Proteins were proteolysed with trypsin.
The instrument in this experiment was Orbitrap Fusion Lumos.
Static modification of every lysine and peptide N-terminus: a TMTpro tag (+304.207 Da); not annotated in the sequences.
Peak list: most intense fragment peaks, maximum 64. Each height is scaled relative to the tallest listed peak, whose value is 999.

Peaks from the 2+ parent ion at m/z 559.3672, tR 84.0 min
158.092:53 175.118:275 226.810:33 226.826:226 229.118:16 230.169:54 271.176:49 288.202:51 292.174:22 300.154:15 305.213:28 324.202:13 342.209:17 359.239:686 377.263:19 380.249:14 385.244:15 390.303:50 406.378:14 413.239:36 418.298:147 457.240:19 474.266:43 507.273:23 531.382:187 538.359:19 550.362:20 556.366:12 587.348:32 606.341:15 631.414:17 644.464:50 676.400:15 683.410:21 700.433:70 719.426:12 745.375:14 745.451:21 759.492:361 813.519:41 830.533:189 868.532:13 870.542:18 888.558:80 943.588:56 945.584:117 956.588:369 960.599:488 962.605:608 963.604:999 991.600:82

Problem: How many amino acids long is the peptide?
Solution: Residue count: 7.

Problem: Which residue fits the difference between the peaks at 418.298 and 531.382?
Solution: Subtraction gives 113.084, which matches the residue mass of leucine or isoleucine (L/I) (113.084).

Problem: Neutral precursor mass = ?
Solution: It comes to 1116.720 Da, via (m/z − 1.00728) × 2.

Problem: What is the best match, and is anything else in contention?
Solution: LLLDALR
Confidence: very high

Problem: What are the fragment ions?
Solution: 158.092 (y1-NH3+), 175.118 (y1+), 271.176 (y2-NH3+), 288.202 (y2+), 300.154 (int(LDA)), 305.213 (cleaved tag), 342.209 (y3-NH3+), 359.239 (y3+), 390.303 (a1+), 413.239 (int(LLDA)), 418.298 (b1+), 457.240 (y4-NH3+), 474.266 (y4+), 531.382 (b2+), 550.362 (precursor-H2O++), 587.348 (y5+), 644.464 (b3+), 683.410 (y6-NH3+), 700.433 (y6+), 759.492 (b4+), 830.533 (b5+)